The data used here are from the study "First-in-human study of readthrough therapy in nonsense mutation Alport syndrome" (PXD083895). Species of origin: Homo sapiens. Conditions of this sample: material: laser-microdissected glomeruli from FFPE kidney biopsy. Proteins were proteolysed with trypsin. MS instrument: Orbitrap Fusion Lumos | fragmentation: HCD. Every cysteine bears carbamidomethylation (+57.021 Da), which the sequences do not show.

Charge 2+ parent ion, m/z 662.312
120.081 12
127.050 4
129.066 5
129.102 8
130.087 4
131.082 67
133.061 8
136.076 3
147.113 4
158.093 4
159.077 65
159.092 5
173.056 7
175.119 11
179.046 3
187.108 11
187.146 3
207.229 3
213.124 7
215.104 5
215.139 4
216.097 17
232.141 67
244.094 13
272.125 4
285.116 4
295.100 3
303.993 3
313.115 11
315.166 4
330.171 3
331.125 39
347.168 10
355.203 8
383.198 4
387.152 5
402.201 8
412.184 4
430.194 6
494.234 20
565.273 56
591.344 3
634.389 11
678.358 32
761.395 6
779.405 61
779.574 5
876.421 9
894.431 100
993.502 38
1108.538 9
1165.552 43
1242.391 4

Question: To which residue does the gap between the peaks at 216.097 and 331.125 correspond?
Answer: The two peaks differ by 115.028; this matches aspartate (D), residue mass 115.027.

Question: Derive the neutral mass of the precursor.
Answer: Subtract 1.00728 from the m/z and multiply the result by 2: 1322.609 Da.

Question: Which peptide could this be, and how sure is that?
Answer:
1. SAGDVDTLAFDGR 99%

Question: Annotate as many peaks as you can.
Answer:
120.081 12 imm. F
127.050 4 unassigned
129.066 5 int. AG
129.102 8 unassigned
130.087 4 unassigned
131.082 67 a2
133.061 8 unassigned
136.076 3 unassigned
147.113 4 unassigned
158.093 4 y1-NH3
159.077 65 b2
159.092 5 unassigned
173.056 7 int. GD
175.119 11 y1
179.046 3 unassigned
187.108 11 int. DV-CO
187.146 3 int. TL-CO
207.229 3 unassigned
213.124 7 unassigned
215.104 5 int. DV
215.139 4 int. TL
216.097 17 b3
232.141 67 y2
244.094 13 int. AGD
272.125 4 int. GDV
285.116 4 unassigned
295.100 3 unassigned
303.993 3 unassigned
313.115 11 b4-H2O
315.166 4 unassigned
330.171 3 unassigned
331.125 39 b4
347.168 10 y3
355.203 8 unassigned
383.198 4 unassigned
387.152 5 int. GDVD
402.201 8 a5
412.184 4 b5-H2O
430.194 6 b5
494.234 20 y4
565.273 56 y5
591.344 3 unassigned
634.389 11 unassigned
678.358 32 y6
761.395 6 y7-H2O
779.405 61 y7
779.574 5 unassigned
876.421 9 y8-H2O
894.431 100 y8
993.502 38 y9
1108.538 9 y10
1165.552 43 y11
1242.391 4 unassigned